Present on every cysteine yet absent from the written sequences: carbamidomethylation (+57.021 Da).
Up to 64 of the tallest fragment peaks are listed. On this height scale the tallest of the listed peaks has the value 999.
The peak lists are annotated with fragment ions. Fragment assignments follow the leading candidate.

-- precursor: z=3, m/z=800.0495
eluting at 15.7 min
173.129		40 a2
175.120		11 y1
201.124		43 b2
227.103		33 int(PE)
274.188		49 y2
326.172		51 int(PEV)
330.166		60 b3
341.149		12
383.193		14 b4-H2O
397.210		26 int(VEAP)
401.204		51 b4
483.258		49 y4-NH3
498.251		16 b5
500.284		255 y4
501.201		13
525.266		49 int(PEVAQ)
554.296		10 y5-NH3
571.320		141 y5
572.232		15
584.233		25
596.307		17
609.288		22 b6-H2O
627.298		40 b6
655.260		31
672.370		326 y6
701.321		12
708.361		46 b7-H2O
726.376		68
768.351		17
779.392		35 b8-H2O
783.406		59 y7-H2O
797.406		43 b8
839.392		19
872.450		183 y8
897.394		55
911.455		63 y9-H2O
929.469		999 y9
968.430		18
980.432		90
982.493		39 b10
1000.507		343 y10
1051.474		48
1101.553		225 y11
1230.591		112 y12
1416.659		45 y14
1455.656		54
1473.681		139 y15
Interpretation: TVEAPEVAQGGEETAGAETAPEVR
ID confidence: 99%
Runners-up: none found
Modified residues: none | Error: -1.2 ppm | Source protein: DnaK family protein (BN1205_070540, B9QLT2) | Residues: 531-554 | Taxon: Toxoplasma gondii | Residues the ladder does not order: T1-V2, V7-A8, G11-E12, A17-E18, P21-E22

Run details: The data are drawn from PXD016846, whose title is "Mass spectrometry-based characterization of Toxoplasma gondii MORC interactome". The study's record names Toxoplasma gondii RH and Toxoplasma gondii PRU. The study asks which proteins bind the Toxoplasma gondii MORC protein, a transcriptional repressor of sexual commitment. HA-Flag-tagged MORC was affinity purified from tachyzoites of two strains (RH and Pru, both lacking ku80), and the co-purified proteins were separated by gel and identified by tandem mass spectrometry. Proteolysis was carried out with trypsin.